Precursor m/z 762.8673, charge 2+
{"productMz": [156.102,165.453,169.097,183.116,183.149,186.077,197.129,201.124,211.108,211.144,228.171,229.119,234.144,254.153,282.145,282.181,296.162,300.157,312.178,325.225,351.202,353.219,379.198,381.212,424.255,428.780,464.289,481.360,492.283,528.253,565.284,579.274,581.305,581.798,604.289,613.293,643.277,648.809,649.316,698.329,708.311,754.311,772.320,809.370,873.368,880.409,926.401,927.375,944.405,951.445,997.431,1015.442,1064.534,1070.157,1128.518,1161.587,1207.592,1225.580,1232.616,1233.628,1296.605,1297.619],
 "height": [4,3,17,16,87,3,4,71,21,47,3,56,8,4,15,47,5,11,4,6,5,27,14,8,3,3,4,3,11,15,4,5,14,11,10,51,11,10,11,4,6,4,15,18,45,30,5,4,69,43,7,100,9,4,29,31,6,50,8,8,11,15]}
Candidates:
- EVAPLAATEDM(+15.99)FSK (secure, 99%)
Modifications: oxidation on M11; Elemental formula: C66H105N15O24S; Precursor mass error: +1.5 ppm; Cleavages seen: 11 of 13; Taxon: Ramazzottius varieornatus; Measured neutral mass: 1523.720 Da; Residues whose order the peaks leave open: E1-V2, S13-K14
Annotation: AP internal = 169.097, PL-CO internal = 183.149, a2 = 201.124, b2-H2O = 211.108, PL internal = 211.144, b2 = 229.119, y2 = 234.144, b3-H2O = 282.145, APL internal = 282.181, b3 = 300.157, APLA internal = 353.219, b4-H2O = 379.198, y3 = 381.212, b5-H2O = 492.283, y4 = 528.253, y11-H2O++ = 604.289, y11++ = 613.293, y5 = 643.277, y12++ = 648.809, y12++ M+1 = 649.316, y6-H2O = 754.311, y6 = 772.320, y7-CH4SO = 809.370, y7 = 873.368, y8-CH4SO = 880.409, y8-H2O = 926.401, y8-NH3 = 927.375, y8 = 944.405, y9-CH4SO = 951.445, y9-H2O = 997.431, y9 = 1015.442, y10-CH4SO = 1064.534, y10 = 1128.518, y11-CH4SO = 1161.587, y11 = 1225.580, y12-CH4SO = 1232.616, y12-CH4SO M+1 = 1233.628, y12 = 1296.605, y12 M+1 = 1297.619

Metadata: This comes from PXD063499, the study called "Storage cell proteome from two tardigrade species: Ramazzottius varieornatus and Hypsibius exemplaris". Organisms in this study: Ramazzottius varieornatus and Hypsibius exemplaris. The sample: material: storage cells; treatment: starved 48 h. Protease: trypsin. Instrument: Orbitrap Exploris 480, HCD.